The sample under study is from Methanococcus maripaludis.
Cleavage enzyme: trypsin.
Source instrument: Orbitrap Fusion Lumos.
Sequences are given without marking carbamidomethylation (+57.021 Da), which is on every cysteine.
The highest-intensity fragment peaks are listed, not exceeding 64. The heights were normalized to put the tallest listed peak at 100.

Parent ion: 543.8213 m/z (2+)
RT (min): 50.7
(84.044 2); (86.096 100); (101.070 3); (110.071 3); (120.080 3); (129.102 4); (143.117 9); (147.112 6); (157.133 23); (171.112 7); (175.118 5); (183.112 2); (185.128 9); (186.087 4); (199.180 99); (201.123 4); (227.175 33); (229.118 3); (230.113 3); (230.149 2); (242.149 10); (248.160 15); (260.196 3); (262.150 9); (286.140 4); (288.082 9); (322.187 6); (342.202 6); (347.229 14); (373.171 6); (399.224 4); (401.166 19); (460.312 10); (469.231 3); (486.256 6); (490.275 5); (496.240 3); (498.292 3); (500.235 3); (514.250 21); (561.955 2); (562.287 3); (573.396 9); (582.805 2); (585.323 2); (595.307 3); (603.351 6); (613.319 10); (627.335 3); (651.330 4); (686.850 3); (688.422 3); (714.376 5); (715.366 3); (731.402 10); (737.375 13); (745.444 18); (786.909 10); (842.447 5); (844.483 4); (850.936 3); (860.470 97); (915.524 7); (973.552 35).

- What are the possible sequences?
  {"ILDGDILVTK": 0.99}

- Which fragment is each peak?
  86.096 = Imm-L/I; 129.102 = y1-H2O; 147.112 = y1; 183.112 = internal VT-H2O; 199.180 = a2; 201.123 = internal VT; 227.175 = b2; 229.118 = internal LD; 230.149 = y2-H2O; 248.160 = y2; 286.140 = internal LDG; 288.082 = internal DGD; 342.202 = b3; 347.229 = y3; 399.224 = b4; 401.166 = internal LDGD; 460.312 = y4; 486.256 = a5; 496.240 = b5-H2O; 514.250 = b5; 573.396 = y5; 627.335 = b6; 688.422 = y6; 745.444 = y7; 860.470 = y8; 973.552 = y9

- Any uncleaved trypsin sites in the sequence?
  It has none.

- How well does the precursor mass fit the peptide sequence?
  The calculated m/z comes out at 543.8239, for an error of -4.8 ppm.

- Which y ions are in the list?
  y1, y2, y3, y4, y5, y6, y7, y8 and y9.

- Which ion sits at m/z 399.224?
  At m/z 399.224 the ion is b4, which denotes the first 4 residues (ILDG), charge 1+.